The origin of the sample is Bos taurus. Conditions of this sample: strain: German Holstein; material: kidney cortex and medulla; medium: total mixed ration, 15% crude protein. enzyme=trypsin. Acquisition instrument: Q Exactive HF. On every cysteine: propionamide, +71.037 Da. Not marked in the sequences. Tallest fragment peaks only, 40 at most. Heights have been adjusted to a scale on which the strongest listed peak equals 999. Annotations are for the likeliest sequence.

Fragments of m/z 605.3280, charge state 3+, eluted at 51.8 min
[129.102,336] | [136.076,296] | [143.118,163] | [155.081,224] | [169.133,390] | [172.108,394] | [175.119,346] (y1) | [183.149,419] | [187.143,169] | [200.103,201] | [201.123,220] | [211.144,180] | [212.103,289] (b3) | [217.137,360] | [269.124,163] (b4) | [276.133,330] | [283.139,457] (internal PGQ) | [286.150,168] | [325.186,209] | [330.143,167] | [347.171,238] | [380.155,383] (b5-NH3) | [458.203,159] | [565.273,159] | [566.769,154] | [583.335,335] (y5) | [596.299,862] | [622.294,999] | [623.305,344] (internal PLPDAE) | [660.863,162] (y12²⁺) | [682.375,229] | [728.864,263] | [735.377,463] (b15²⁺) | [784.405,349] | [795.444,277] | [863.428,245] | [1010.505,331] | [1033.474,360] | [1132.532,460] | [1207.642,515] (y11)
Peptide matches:
1. GGPGQPLPDAELVHTVAR - 90%
Modified residues: none; Monoisotopic mass: 1812.9482 Da; Bonds covered: 7 of 17; Species: Bos taurus; Measured neutral mass: 1812.962 Da; Stretches of unproven order: G1-P3, Q5-P6, P8-V13, H14-T15, V16-A17